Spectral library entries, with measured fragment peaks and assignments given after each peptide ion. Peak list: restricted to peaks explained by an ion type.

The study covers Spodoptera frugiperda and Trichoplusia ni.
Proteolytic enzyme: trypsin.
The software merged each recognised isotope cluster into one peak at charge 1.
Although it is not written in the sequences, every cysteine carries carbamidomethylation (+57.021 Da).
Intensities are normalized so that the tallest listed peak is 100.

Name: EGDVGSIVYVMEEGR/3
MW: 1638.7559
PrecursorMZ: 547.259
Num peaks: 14
136.076 49 imm Y
158.093 3 y1-17
232.141 8 y2
235.144 8 internal VY-28
263.139 6 internal VY
361.184 13 y3
440.179 5 b5-18
490.227 29 y4
527.214 7 b6-18
621.268 100 y5
640.292 11 b7-18
720.337 47 y6
883.396 64 y7
982.464 5 y8
Confidence: very high, 99%

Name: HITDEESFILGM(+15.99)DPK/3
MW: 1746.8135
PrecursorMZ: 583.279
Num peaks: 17
120.081 65 imm F
147.113 10 y1
226.154 8 y2-18
244.166 64 y2
251.151 10 b2
433.176 10 internal LGM(+15.99)D
499.252 25 y5-64
563.252 75 y5
596.270 16 b5
612.336 21 y6-64
676.332 100 y6
725.316 23 b6
789.426 36 y7
794.328 48 b7-18
812.342 63 b7
941.404 51 b8-18
959.415 62 b8
Confidence: very high, 99%

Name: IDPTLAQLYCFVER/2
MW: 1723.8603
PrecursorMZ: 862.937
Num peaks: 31
171.113 7 internal PT-28
175.119 9 y1
181.097 14 internal PT-18
199.108 12 internal PT
200.103 2 internal AQ
201.123 6 a2
229.118 6 b2
294.183 11 internal PTL-18
296.124 6 internal DPT-18
304.162 5 y2
312.190 11 internal PTL
314.136 3 internal DPT
383.231 7 internal PTLA
409.208 8 b4-18
427.218 2 b4
511.287 2 internal PTLAQ
522.295 3 b5-18
550.300 6 y4
611.347 2 b6
710.333 13 y5
873.392 46 y6
986.475 40 y7
1096.533 5 y8-18
1097.506 7 y8-17
1114.536 55 y8
1168.555 2 y9-17
1185.573 100 y9
1298.656 37 y10
1382.692 2 y11-17
1399.707 10 y11
1496.761 25 y12
Confidence: very high, 99%

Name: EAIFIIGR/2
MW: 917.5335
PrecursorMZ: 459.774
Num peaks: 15
120.081 37 imm F
173.092 17 a2
175.119 15 y1
183.076 11 b2-18
201.087 23 b2
215.115 5 y2-17
232.140 17 y2
233.165 15 internal IF-28
261.161 13 internal IF
296.161 6 b3-18
314.173 5 b3
345.223 57 y3
443.229 5 b4-18
605.378 100 y5
718.462 28 y6
Confidence: very high, 99%